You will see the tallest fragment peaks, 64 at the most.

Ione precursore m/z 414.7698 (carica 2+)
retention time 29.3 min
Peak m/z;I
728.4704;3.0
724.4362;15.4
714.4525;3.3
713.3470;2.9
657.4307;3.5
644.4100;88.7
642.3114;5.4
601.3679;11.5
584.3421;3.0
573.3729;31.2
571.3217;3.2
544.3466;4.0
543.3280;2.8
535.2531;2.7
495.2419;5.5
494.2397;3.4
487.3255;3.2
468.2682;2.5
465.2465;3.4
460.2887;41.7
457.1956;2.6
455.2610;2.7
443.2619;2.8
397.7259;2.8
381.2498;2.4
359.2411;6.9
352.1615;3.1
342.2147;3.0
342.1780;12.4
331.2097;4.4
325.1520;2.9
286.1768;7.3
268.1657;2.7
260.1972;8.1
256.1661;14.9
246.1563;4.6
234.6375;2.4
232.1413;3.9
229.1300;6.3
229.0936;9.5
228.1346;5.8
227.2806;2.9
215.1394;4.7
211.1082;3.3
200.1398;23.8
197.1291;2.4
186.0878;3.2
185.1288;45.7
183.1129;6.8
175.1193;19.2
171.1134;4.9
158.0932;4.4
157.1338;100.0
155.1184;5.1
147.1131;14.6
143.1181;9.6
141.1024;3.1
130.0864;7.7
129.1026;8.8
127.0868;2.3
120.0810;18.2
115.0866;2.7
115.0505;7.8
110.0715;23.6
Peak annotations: 175.1193 [y1 +R], 246.1563 [y2 +A], 359.2411 [y3 +L], 460.2887 [y4 +T], 573.3729 [y5 +I], 644.4100 [y6 +A], 185.1288 [b2 +AL], 256.1661 [b3 +A], 158.0932 [y1-17], 229.1300 [y2-17], 342.2147 [y3-17], 443.2619 [y4-17], 157.1338 [a2], 197.1291 [internal IT-18], 215.1394 [internal IT], 268.1657 [internal AIT-18], 286.1768 [internal AIT]
Plausible peptides:
#1 ALAITLAR (near certain, 99%)
Backbone bonds with an ion: 6 of 7
Peptide ends: one end was not made by the enzyme
Order not shown by the fragments: A1-L2

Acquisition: The enzyme used for digestion was trypsin. Fragmentation: HCD.